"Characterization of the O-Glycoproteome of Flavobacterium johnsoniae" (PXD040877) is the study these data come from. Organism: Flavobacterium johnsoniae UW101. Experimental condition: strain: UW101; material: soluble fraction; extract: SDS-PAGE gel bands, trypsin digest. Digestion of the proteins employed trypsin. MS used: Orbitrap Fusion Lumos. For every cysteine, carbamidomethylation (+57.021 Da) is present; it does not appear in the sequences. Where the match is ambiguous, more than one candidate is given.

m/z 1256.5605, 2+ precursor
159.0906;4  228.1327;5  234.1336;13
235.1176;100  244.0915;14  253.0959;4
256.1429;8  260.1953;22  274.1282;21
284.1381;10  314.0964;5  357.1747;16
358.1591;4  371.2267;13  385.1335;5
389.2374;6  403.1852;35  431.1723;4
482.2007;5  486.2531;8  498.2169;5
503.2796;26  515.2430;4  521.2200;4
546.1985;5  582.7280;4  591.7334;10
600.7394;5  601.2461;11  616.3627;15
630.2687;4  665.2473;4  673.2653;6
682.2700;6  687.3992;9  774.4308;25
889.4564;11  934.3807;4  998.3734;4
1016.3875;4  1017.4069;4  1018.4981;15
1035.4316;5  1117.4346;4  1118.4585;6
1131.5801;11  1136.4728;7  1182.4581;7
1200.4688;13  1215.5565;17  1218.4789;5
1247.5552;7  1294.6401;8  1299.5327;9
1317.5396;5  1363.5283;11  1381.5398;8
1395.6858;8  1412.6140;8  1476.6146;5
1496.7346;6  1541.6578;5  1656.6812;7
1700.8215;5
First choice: HPWM(ox)DEGFTTYIEDSALNELK
Estimated confidence: near certain, 99%
Mods: oxidation on M4; Monoisotopic mass: 2511.1264 Da; Bonds covered: 14 of 20; Protein: Peptidase family M1, membrane alanine aminopeptidase (Fjoh_1191, A5FKP8); Taxon: Flavobacterium johnsoniae; Precursor neutral mass: 2511.106 Da
Marked peaks: 159.09 -> imm W; 228.13 -> internal-LN; 235.12 -> b2; 244.09 -> internal-NE; 256.14 -> internal-PW-CO; 260.20 -> y2; 284.14 -> internal-PW; 357.17 -> internal-LNE; 358.16 -> internal-IED; 371.23 -> y3-H2O; 389.24 -> y3; 403.19 -> b3-H2O; 431.17 -> internal-PWM(ox); 486.25 -> y4-NH3; 503.28 -> y4; 521.22 -> internal-YIED; 546.20 -> internal-PWM(ox)D; 600.74 -> b10-H2O++; 616.36 -> y5; 665.25 -> b5-H2O; 682.27 -> b11-H2O++; 687.40 -> y6; 774.43 -> y7; 889.46 -> y8; 998.37 -> b8-H2O; 1016.39 -> b8; 1018.50 -> y9; 1117.43 -> b9; 1118.46 -> b19-NH3++; 1131.58 -> y10; 1200.47 -> b10-H2O; 1218.48 -> b10; 1247.56 -> precursor-H2O++; 1294.64 -> y11; 1317.54 -> b11-CH4SO; 1363.53 -> b11-H2O; 1381.54 -> b11; 1395.69 -> y12; 1476.61 -> b12-H2O; 1496.73 -> y13; 1700.82 -> y15